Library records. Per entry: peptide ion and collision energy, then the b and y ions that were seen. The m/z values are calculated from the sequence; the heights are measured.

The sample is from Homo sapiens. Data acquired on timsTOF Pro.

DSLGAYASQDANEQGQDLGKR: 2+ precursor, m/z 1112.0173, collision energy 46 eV
360.235	46	y3
373.172	26	b4
444.209	44	b5
473.319	48	y4
588.346	63	y5
607.272	41	b6
678.309	27	b7
716.405	44	y6
773.426	38	y7
893.400	38	b9
901.485	12	y8
1008.427	100	b10
1030.528	54	y9
1079.464	46	b11
1144.571	58	y10
1215.608	25	y11
1330.635	11	y12
1458.693	12	y13
1507.630	51	b15
1616.762	23	y15

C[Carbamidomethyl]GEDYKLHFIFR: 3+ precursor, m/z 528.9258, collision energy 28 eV
218.059	31	b2
291.674	51	y4++
322.187	29	y2
347.102	61	b3
360.203	72	y5++
416.745	42	y6++
435.271	40	y3
462.129	17	b4
480.793	57	y7++
502.219	17	b8++
562.324	40	y8++
582.340	100	y4
619.838	28	y9++
625.192	17	b5
684.359	44	y10++
712.870	28	y11++
719.399	58	y5
832.483	65	y6
866.371	39	b7
960.578	42	y7
1003.430	8	b8

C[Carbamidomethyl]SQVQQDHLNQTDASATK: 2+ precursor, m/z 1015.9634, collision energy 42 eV
248.160	72	y2
376.129	38	b3
406.230	87	y4
475.197	100	b4
477.267	95	y5
603.255	56	b5
693.341	33	y7
731.314	77	b6
935.443	74	y9
1096.484	82	b9
1428.671	36	y13

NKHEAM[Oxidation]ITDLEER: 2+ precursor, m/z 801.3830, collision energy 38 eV
304.162	68	y2
380.204	100	b3
433.204	75	y3
509.247	18	b4
546.288	60	y4
580.284	83	b5
727.319	68	b6
762.363	37	y6
875.447	20	y7
1056.478	40	b9
1222.562	90	y10
1359.621	67	y11

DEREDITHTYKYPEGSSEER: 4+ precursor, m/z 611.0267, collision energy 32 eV
304.138	31	y5++
304.162	40	y2
401.178	20	b3
430.193	6	b7++
433.204	27	y3
445.696	71	y8++
498.723	50	b8++
520.236	40	y4
527.228	19	y9++
530.221	33	b4
549.247	100	b9++
591.275	39	y10++
607.268	58	y5
630.778	33	b10++
645.247	24	b5
664.290	94	y6
672.807	58	y11++
694.826	39	b11++
723.331	47	y12++
758.332	13	b6
776.357	23	b12++
791.860	15	y13++
793.332	85	y7
842.384	15	y14++
859.379	54	b7
889.405	14	b14++
890.385	40	y8
917.916	34	b15++
996.438	13	b8
1053.448	25	y9
1097.486	7	b9

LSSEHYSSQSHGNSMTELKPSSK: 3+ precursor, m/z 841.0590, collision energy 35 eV
417.198	57	b4
418.230	70	y4
554.257	34	b5
659.409	30	y6
717.320	88	b6
751.867	59	y14++
867.363	67	b16++
931.884	14	b17++
984.460	74	y18++
1052.474	14	b19++
1106.475	100	b10
1161.027	41	y21++

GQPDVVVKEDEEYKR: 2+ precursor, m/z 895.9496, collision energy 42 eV
303.214	85	y2
398.167	84	b4
466.277	100	y3
497.235	65	b5
595.320	55	y4
596.304	72	b6
695.372	14	b7
724.362	52	y5
823.467	14	b8
839.389	68	y6
952.510	30	b9
968.432	20	y7
1067.537	68	b10
1096.527	57	y8
1195.595	83	y9
1294.664	58	y10
1605.812	35	y13
1616.780	35	b14

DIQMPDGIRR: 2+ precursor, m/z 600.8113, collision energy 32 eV
229.118	80	b2
357.177	83	b3
488.217	91	b4
501.326	81	y4
585.270	36	b5
616.353	39	y5
713.405	100	y6
870.403	33	b8
972.504	89	y8
1026.504	25	b9

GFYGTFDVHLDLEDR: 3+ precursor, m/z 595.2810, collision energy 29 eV
368.160	36	b3
419.188	36	y3
449.225	54	y7++
498.759	24	y8++
532.273	53	y4
629.807	63	y10++
647.299	47	y5
680.331	29	y11++
708.841	100	y12++
760.384	60	y6
788.325	20	b7
790.373	65	y13++
863.907	35	y14++
897.442	8	y7
996.511	37	y8

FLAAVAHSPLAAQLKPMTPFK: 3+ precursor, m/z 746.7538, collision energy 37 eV
261.160	35	b2
294.181	27	y2
332.197	70	b3
391.234	42	y3
403.234	47	b4
447.745	100	b9++
481.281	53	y8++
492.282	38	y4
502.302	32	b5
504.287	57	b10++
539.806	56	b11++
545.310	44	y9++
573.340	18	b6
575.324	23	b12++
580.828	89	y10++
623.322	61	y5
639.354	32	b13++
672.889	57	y12++
710.398	18	b7
720.375	85	y6
721.415	50	y13++
764.931	42	y14++
797.430	43	b8
833.461	52	y15++
848.470	33	y7
868.979	87	y16++
873.990	89	b17++
894.483	44	b9
918.514	47	y17++
954.032	38	y18++
961.554	43	y8
989.551	37	y19++
1046.093	34	y20++
1046.574	50	b20++
1078.604	20	b11
1089.613	10	y9
1149.641	29	b12
1160.650	25	y10
1231.687	38	y11
1344.771	30	y12

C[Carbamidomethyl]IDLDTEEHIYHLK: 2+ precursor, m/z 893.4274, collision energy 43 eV
274.122	50	b2
389.149	61	b3
397.256	70	y3
560.319	20	y4
617.260	45	b5
673.403	46	y5
810.462	84	y6
939.505	59	y7
1068.547	52	y8
1113.452	100	b9
1512.733	18	y12

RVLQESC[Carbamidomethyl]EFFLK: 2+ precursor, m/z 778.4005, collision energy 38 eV
260.197	97	y2
369.261	75	b3
407.265	77	y3
554.334	47	y4
626.362	33	b5
713.394	100	b6
930.439	34	y7
1002.467	45	b8
1149.536	56	b9
1296.604	14	b10